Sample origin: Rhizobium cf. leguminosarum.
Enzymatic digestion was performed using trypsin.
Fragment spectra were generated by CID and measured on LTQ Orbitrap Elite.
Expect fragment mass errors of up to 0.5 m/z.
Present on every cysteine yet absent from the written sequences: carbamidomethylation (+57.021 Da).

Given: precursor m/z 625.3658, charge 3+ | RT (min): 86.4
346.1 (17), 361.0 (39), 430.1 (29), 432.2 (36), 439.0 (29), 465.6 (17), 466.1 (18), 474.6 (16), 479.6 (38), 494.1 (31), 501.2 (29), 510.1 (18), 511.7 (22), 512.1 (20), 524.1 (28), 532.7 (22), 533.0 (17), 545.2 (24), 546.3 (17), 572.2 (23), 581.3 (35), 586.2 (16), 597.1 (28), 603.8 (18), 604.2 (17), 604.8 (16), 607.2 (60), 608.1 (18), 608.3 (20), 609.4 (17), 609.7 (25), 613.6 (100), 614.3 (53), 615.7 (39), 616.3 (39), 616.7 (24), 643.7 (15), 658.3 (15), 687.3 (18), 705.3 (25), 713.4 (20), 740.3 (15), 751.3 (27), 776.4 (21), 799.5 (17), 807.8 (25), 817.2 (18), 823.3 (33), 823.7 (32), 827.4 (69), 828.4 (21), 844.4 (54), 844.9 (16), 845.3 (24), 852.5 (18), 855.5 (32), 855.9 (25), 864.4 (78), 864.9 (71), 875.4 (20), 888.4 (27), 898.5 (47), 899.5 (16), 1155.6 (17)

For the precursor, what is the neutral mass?
That works out to 1873.076 Da: (m/z − 1.00728) × 3.

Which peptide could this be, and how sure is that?
#1 PSAIHNVGTVANVLQLLK (secure)

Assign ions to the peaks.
{"b9^2": 439.0, "y4": 501.2, "b11^2": 524.1, "b12^2": 581.3, "y5": 614.3, "b14^2": 687.3, "y6": 713.4, "b15^2": 751.3, "b8": 776.4, "b16^2": 807.8, "y7": 827.4, "y7 iso1": 828.4, "b17-18^2": 855.5, "b17^2": 864.4, "y8": 898.5, "y8 iso1": 899.5, "y11": 1155.6}

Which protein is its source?
Lon protease (lon, A0A154INL1, Rhizobium leguminosarum), residues 67 to 84; number of other genes with the same peptide: 1.

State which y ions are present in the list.
y4, y5, y6, y7, y8 and y11.

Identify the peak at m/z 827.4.
For m/z 827.4, the assignment is y7: the last 7 residues (NVLQLLK), charge 1+.